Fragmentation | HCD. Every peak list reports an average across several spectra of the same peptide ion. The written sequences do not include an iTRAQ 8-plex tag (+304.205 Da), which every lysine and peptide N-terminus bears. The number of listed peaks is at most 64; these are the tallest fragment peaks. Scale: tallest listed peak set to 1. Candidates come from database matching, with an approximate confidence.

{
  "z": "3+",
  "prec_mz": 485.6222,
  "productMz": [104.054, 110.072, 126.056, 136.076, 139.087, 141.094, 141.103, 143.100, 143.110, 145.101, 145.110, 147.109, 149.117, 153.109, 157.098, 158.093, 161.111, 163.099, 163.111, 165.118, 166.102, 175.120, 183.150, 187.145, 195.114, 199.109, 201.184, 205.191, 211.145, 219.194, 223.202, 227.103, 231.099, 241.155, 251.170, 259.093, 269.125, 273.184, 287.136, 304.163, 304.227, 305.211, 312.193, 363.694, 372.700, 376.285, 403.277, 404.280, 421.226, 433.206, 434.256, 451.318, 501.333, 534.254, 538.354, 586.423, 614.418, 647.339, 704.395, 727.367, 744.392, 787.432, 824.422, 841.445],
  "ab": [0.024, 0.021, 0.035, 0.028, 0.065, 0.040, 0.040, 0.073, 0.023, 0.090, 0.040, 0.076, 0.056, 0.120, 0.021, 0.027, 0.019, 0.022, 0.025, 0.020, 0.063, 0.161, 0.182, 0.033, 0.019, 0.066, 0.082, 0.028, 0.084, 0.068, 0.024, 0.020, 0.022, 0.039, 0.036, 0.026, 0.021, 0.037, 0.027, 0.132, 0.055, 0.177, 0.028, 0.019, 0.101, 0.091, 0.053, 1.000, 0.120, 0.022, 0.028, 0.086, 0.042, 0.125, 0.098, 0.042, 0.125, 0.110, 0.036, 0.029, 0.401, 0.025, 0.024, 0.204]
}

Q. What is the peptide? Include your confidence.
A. VPLPPLTEER
Reliability: 99%
Not ruled out: none in contention

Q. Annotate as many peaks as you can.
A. 404.280 -> b1, 744.392 -> y6, 841.445 -> y7, 183.150 -> internal PL-CO, 305.211 -> cleaved tag, 175.120 -> y1, 304.163 -> y2, 614.418 -> b3, 534.254 -> y4, 421.226 -> y7++, 647.339 -> y5, 372.700 -> y6++, 376.285 -> a1, 211.145 -> internal PL, 586.423 -> a3, 501.333 -> b2, 727.367 -> y6-NH3, 312.193 -> internal PLT, 158.093 -> y1-NH3, 287.136 -> y2-NH3, 259.093 -> internal EE, 824.422 -> y7-NH3, 433.206 -> y3, 231.099 -> internal TE, 363.694 -> y6-H2O++, 195.114 -> internal PP

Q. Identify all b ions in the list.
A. b1, b2 and b3.

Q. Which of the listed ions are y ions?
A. y1, y2, y3, y4, y5, y6 and y7.

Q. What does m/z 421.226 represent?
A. The ion at m/z 421.226 is y7++, corresponding to the last 7 residues (PPLTEER), charge 2+.